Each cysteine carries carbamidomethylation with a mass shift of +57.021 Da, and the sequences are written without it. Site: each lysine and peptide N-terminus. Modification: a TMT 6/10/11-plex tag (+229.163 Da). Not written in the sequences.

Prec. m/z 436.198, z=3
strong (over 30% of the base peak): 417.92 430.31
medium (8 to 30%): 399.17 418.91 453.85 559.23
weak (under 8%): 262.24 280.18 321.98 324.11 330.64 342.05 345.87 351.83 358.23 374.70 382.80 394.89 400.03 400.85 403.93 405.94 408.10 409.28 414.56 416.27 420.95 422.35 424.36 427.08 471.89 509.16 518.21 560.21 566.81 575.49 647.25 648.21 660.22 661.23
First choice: QCETCHSR, confident
Modifications: only the fixed ones | Chemical formula: C47[13C]4H84N17[15N]O18S2 | Backbone bonds with an ion: 6 of 7 | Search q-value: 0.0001 | Protein's organism: Rattus norvegicus | Cleavage: one end was not made by the enzyme | Order taken from the database: S7-R8
Fragment matches: 262.24 -> y2, 280.18 -> y4^2, 330.64 -> y5^2, 358.23 -> b1, 374.70 -> b4^2, 399.17 -> y3, 430.31 -> precursor-18^3, 518.21 -> b2, 559.23 -> y4, 560.21 -> y4 13C, 647.25 -> b3, 648.21 -> b3 13C, 660.22 -> y5, 661.23 -> y5 13C

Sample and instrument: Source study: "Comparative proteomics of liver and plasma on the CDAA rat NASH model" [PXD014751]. The sample originates from Rattus norvegicus. Sample conditions: strain: Han Wistar (RjHan:WI); time: 12 weeks on diet; diet: CDAA and CSAA animals mixed in one TMT plex. Digestion: trypsin. Measured on Orbitrap Fusion Lumos (CID). Low-resolution MS/MS; allow 0.5 m/z on fragment masses.